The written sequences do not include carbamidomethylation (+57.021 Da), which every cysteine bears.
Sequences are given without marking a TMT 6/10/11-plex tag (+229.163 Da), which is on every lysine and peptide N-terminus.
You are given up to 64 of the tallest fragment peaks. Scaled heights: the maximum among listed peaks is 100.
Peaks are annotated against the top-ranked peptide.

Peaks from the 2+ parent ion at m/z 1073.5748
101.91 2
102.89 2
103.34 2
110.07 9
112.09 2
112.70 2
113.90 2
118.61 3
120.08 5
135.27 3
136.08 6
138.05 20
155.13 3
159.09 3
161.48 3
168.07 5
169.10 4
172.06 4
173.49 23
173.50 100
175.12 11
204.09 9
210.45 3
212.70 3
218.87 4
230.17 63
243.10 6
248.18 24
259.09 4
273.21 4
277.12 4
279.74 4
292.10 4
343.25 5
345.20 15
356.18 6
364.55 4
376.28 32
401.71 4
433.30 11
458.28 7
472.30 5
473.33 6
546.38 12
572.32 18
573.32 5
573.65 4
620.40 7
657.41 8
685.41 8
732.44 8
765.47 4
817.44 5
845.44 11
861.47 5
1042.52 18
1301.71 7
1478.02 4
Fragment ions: y1 +K (376.28) | y2 +G (433.30) | y3 +L (546.38) | y5 +AD (732.44) | y10 (1301.71) | b1 +D (345.20) | b2 +L (458.28) | b3 +N (572.32) | b4 +L (685.41) | b5 +C (845.44) | a4 (657.41) | a5 (817.44) | cleaved tag (230.17)
Peptide: DLNLCPTELEADLGK, very strong
PTMs: only the fixed ones; Molecular formula: C87[13C]8H158N20[15N]2O31S; Calculated monoisotopic mass: 2145.1393 Da; Precursor mass error: -2.0 ppm; Intensity explained: 36%; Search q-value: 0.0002; Neutral mass: 2145.135 Da; Order not shown by the fragments: P6-E10, A11-D12

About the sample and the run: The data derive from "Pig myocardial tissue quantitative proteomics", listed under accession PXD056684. The sample material stems from Sus scrofa domesticus. Sample details: strain: Large White; material: myocardial tissue. The proteins underwent trypsin digestion. These are HCD spectra acquired on Orbitrap Fusion.